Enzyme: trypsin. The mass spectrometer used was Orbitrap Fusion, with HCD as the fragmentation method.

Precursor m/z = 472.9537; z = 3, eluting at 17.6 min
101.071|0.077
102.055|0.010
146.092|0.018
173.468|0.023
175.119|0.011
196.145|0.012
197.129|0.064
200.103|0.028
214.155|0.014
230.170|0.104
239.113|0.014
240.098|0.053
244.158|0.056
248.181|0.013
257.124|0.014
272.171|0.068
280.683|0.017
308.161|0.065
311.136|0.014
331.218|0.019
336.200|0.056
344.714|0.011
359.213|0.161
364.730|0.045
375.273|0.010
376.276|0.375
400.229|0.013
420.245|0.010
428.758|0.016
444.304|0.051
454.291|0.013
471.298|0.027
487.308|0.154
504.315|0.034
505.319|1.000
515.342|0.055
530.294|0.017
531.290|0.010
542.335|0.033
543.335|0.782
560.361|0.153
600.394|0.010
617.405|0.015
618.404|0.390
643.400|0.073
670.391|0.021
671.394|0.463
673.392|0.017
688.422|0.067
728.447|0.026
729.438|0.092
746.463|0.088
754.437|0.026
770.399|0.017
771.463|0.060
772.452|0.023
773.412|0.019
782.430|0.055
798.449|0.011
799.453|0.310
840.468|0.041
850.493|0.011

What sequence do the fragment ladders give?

A precursor at m/z 472.9537 with charge 3+ means a neutral mass of 1415.839 Da.

y series | from C-terminus | start H2O + H+ (19.018):
y1 376.276: +357.258 = K(+229.16)
y2 505.319: +129.043 = E
y3 618.404: +113.085 = L/I
y4 746.463: +128.059 = Q
Spacing between the final y ion and MH+: 670.38 = a gap of unknown composition

b fragments, read from the N-terminus, starting with one proton (1.007):
b1 359.213: +358.206 = E with the terminal +229.16
b3 543.335: +184.122 = a gap, perhaps A + L/I
b4 671.394: +128.059 = Q
b5 799.453: +128.059 = Q
Step from the last b ion to MH+ less water: 599.38 = a gap of unknown composition

Combined: (tmt)-E<gap 184.122>QQLEK(tmt). These steps give only the mass of each gap. L stands for leucine or isoleucine, which have the same mass.

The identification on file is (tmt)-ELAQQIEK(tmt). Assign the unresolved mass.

184.122 = LA (calculated 184.121)
Peptide mass: 1415.839 Da (calculated).

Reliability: almost certain, 99%
Marked peaks:
- 376.276: y1 +K(tmt)
- 505.319: y2 +E
- 618.404: y3 +I
- 746.463: y4 +Q
- 359.213: b1 +(tmt)-E
- 543.335: b3 +LA
- 671.394: b4 +Q
- 799.453: b5 +Q
- 487.308: y2-18
- 244.158: y2-18^2
- 600.394: y3-18
- 728.447: y4-18
- 729.438: y4-17
- 364.730: y4-18^2
- 428.758: y5-18^2
- 454.291: b2-18
- 782.430: b5-17
- 331.218: a1
- 444.304: a2
- 515.342: a3
- 643.400: a4
- 771.463: a5
- 200.103: int. AQ
- 257.124: int. QQ
- 101.071: Imm-Q
- 102.055: Imm-E
- 230.170: whole tag